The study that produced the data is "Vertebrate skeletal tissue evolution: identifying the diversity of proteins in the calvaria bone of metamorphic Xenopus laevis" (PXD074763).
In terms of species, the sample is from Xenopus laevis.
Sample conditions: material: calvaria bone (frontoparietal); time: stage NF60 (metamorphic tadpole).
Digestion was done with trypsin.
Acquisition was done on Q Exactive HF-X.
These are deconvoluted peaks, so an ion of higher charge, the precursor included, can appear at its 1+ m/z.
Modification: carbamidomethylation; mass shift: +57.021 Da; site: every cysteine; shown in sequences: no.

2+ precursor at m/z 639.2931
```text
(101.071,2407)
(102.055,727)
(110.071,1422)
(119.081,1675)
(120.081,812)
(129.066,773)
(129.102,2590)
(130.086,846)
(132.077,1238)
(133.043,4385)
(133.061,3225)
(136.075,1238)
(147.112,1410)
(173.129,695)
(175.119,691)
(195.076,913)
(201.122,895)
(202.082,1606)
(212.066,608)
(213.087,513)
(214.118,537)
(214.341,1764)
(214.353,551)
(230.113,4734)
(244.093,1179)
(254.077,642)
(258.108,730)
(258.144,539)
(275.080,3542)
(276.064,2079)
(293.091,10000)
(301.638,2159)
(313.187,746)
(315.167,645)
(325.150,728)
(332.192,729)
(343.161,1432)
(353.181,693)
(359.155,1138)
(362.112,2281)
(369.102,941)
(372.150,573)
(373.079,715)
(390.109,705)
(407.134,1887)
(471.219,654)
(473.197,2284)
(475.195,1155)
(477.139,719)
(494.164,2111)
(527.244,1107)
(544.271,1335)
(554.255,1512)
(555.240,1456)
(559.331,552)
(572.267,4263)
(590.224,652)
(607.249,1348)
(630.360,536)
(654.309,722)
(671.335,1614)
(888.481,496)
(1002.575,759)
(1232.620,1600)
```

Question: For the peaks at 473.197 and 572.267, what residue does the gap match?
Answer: Difference 99.070, in line with valine (V) (residue mass 99.068).

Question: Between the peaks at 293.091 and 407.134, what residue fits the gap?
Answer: The gap comes to 114.043. The residue that fits is asparagine (N), residue mass 114.043.

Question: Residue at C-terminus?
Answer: The residue is asparagine (N).

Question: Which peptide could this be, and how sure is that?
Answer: TQENVVLSNCN
P(correct): 99%

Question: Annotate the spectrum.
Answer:
| m/z | ion |
|---|---|
| 133.061 | y1 +N |
| 293.091 | y2 +C |
| 407.134 | y3 +N |
| 494.164 | y4 +S |
| 607.249 | y5 +L |
| 230.113 | b2 +TQ |
| 359.155 | b3 +E |
| 473.197 | b4 +N |
| 572.267 | b5 +V |
| 671.335 | b6 +V |
| 275.080 | y2-18 |
| 276.064 | y2-17 |
| 390.109 | y3-17 |
| 477.139 | y4-17 |
| 590.224 | y5-17 |
| 213.087 | b2-17 |
| 554.255 | b5-18 |
| 555.240 | b5-17 |
| 654.309 | b6-17 |
| 544.271 | a5 |
| 173.129 | LS-28 internal |
| 201.122 | LS internal |
| 202.082 | SN internal |
| 214.118 | NV internal |
| 244.093 | EN internal |
| 258.108 | QE internal |
| 313.187 | NVV internal |
| 315.167 | LSN internal |
| 325.150 | ENV-18 internal |
| 343.161 | ENV internal |
| 362.112 | SNC internal |
| 372.150 | QEN internal |
| 471.219 | QENV internal |
| 475.195 | LSNC internal |
| 101.071 | immonium Q |
| 102.055 | immonium E |
| 133.043 | immonium C(cam) |

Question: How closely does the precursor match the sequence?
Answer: The calculated value is m/z 639.2932, and the resulting error is -0.1 ppm.